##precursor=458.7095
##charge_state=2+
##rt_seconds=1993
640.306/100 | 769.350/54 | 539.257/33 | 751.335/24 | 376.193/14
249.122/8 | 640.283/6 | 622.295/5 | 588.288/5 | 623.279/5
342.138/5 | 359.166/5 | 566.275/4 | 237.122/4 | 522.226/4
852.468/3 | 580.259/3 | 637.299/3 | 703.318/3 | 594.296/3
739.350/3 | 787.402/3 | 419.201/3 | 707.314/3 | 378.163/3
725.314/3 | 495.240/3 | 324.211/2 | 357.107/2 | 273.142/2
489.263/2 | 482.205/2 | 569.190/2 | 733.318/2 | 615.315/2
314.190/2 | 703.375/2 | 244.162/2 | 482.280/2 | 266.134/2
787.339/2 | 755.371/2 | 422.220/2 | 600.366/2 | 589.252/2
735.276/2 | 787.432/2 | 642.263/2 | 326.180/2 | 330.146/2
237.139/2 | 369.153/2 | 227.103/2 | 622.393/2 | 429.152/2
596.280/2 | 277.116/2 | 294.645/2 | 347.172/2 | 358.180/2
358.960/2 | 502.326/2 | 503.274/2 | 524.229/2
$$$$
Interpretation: FETYSNR
Confidence: high, 95%
Cleavages seen: 4 of 6
Source protein: Ubiquinone biosynthesis monooxygenase COQ6, mitochondrial (coq6, Q9Y7Z9)
Residues: 83-89
Observed mass: 915.404 Da
Order not fixed by the main ion series: S5-R7
Identified fragments: 249.122 = a2, 277.116 = b2, 358.180 = y3-H2O, 359.166 = y3-NH3, 376.193 = y3, 378.163 = b3, 522.226 = y4-NH3, 539.257 = y4, 622.295 = y5-H2O, 623.279 = y5-NH3, 640.306 = y5, 751.335 = y6-H2O, 769.350 = y6

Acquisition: Derived from Schizosaccharomyces pombe 927. The protease here was trypsin. Acquisition was done on timsTOF Pro.